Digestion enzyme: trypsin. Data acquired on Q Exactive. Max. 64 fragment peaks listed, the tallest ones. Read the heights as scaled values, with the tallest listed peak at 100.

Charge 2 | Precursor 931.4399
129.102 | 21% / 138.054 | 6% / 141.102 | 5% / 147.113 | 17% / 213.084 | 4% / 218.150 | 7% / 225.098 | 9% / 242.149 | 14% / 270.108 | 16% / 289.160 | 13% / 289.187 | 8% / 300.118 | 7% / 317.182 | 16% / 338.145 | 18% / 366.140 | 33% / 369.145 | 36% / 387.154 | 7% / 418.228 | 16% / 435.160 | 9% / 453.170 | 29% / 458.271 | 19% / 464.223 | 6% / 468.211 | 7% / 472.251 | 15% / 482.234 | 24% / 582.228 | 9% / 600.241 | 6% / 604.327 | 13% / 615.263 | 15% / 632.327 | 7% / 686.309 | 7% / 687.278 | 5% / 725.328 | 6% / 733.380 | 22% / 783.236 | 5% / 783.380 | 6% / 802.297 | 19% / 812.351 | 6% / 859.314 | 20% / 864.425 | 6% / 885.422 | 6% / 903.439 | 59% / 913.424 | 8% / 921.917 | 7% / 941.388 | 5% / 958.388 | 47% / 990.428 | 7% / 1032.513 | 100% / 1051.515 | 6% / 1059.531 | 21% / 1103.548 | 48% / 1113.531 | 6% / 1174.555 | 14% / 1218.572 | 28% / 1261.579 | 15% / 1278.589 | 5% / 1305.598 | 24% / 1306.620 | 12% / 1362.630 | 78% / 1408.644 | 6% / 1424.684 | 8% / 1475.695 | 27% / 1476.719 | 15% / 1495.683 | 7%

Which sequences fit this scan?
GSGGGALGSDAPAMTSSPVSR (high, 99%)

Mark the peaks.
242.149 [int. GAL] | 369.145 [b6-H2O+] | 458.271 [y4+] | 482.234 [b7-H2O+] | 632.327 [y6+] | 733.380 [y7+] | 812.351 [b11-H2O+] | 864.425 [y8+] | 1032.513 [y10+] | 1103.548 [y11+] | 1218.572 [y12+] | 1305.598 [y13+] | 1362.630 [y14+] | 1475.695 [y15+]

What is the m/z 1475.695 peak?
mz=1475.695; ion=y15+; description=the last 15 residues (LGSDAPAMTSSPVSR), charge 1+

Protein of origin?
Protein FAM195B (EGK_09100, G7NHA3, Macaca mulatta), residues 10 to 30.